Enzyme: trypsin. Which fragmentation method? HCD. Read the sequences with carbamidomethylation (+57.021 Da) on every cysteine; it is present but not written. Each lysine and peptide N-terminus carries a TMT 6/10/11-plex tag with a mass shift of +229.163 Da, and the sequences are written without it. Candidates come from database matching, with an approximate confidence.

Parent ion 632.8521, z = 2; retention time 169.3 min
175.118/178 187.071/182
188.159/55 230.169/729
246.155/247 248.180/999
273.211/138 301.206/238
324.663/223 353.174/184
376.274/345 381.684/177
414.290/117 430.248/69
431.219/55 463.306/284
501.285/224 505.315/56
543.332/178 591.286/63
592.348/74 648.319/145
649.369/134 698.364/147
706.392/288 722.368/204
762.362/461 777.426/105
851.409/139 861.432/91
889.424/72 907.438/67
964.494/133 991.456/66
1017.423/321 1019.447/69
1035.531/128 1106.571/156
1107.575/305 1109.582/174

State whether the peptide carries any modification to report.
None.

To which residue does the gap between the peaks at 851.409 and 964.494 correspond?
Here the gap is 113.085, a match for leucine or isoleucine (L/I) with its residue mass of 113.084.

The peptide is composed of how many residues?
Residues: 7.

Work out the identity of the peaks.
376.274 y1, 505.315 y2, 722.368 y4, 851.409 y5, 964.494 y6, 301.206 b1, 414.290 b2, 543.332 b3, 889.424 b6, 648.319 y3-NH3, 353.174 y4-NH3²⁺, 273.211 a1, 230.169 intact tag

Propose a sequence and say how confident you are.
ALEGCEK, high
Likely co-fragmented peptide: EAAM(ox)GGVEGAAGGESK (3+, m/z 632.32): 430.248 b2, 463.306 y2, 501.285 b3, 592.348 y3, 649.369 y4, 706.392 y5, 762.362 b6, 777.426 y6, 861.432 b7